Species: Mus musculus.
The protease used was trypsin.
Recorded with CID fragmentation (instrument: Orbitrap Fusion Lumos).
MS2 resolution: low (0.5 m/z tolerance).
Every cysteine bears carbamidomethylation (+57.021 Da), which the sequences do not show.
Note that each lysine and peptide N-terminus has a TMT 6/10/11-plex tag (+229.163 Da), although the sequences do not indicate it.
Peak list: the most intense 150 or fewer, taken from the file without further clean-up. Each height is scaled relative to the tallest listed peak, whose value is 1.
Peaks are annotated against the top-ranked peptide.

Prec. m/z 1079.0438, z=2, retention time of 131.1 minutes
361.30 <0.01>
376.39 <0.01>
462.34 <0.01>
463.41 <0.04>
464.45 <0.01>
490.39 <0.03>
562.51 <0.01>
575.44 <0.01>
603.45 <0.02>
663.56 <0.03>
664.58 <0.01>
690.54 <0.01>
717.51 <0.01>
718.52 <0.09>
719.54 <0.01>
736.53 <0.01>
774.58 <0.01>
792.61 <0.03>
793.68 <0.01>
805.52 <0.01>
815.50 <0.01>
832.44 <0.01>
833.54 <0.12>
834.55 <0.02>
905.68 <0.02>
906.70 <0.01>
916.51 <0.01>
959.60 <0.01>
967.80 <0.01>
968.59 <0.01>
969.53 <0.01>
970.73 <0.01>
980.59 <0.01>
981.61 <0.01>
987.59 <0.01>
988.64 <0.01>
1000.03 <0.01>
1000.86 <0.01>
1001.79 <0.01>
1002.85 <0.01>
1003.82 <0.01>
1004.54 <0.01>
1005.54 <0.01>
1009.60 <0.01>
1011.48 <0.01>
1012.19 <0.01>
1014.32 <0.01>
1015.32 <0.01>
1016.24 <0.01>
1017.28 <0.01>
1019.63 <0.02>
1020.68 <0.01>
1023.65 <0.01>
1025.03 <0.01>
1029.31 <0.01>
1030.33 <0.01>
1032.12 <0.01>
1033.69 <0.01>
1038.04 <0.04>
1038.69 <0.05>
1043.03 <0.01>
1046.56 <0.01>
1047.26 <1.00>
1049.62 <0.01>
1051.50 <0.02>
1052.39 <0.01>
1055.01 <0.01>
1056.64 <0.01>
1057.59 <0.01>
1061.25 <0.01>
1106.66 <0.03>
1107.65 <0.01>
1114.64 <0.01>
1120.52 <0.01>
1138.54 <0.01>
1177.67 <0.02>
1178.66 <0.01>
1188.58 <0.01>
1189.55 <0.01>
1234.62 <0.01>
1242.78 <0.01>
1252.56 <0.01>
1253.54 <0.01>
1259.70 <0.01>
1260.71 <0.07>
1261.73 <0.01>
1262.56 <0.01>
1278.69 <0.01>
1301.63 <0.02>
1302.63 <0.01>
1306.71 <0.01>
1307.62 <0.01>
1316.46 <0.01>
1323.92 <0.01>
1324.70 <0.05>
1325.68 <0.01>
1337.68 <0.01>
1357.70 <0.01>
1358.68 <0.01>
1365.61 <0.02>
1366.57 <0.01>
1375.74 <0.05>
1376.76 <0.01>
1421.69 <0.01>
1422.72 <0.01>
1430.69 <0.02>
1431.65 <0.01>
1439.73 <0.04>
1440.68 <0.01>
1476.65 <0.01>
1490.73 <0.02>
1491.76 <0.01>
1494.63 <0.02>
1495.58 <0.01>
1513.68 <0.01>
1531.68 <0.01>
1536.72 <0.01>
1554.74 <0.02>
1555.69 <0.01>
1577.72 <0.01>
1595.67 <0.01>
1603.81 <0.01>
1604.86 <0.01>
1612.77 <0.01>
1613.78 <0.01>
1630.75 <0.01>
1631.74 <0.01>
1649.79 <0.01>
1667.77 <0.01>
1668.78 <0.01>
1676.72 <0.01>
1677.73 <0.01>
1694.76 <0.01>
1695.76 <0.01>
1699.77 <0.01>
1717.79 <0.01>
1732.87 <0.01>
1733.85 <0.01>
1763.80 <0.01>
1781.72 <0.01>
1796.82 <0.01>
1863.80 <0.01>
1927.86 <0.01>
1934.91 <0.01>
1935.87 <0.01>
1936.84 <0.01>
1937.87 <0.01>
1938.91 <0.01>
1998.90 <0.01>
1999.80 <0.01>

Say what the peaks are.
463.41 = y2 +SK | 663.56 = y4 +TV | 792.61 = y5 +E | 1019.63 = y7 +NI | 1106.66 = y8 +S | 1177.67 = y9 +A | 1324.70 = y10 +M[Oxidation] | 1439.73 = y11 +D | 490.39 = b2 +ME | 718.52 = b4 +ID | 833.54 = b5 +D | 1365.61 = b10 | 464.45 = y2 isotope | 664.58 = y4 isotope | 719.54 = b4 isotope | 793.68 = y5 isotope | 834.55 = b5 isotope | 1020.68 = y7 isotope | 1107.65 = y8 isotope | 1178.66 = y9 isotope | 1325.68 = y10 isotope | 1366.57 = b10 isotope | 1440.68 = y11 isotope

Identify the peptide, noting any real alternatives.
* MEIDDM[Oxidation]ASNIETVSK [99%]